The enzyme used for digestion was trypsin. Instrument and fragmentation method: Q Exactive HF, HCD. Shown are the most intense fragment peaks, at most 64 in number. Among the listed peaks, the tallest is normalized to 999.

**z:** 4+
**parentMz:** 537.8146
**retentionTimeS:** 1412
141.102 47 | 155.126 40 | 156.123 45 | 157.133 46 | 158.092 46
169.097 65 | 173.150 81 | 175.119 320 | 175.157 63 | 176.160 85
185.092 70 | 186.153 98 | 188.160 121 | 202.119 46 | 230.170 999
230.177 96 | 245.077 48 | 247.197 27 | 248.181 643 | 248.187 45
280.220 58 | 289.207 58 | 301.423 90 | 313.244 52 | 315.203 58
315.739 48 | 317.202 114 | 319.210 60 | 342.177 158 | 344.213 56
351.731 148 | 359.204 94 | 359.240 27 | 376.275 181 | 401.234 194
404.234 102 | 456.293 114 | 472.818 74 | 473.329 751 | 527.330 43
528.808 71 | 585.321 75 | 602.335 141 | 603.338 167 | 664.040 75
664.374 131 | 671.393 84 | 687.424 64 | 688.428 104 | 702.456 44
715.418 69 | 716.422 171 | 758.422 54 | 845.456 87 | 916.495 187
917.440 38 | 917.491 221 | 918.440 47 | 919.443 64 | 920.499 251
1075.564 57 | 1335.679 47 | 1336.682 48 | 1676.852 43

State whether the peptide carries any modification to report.
Yes - a TMT 6/10/11-plex tag on the N-terminus, a TMT 6/10/11-plex tag on K1, deamidation on N2, a TMT 6/10/11-plex tag on K8 and a TMT 6/10/11-plex tag on K10.

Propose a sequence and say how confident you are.
[+229.1629]-K[+229.1629]N[+0.9840]EEDENK[+229.1629]PK[+229.1629] [near certain, 99%]

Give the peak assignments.
* 230.170 = whole tag
* 473.329 = y2
* 376.275 = y1
* 351.731 = b2^2
* 472.818 = y4^2
* 1075.564 = b5
* 702.456 = b2

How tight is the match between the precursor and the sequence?
Computed m/z 537.8134, giving +2.2 ppm error.

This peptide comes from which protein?
Uncharacterized protein KIAA0513 (Kiaa0513, Q8R0A7), residues 255 to 264; number of other genes with the same peptide: 1.

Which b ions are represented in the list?
b2 and b5.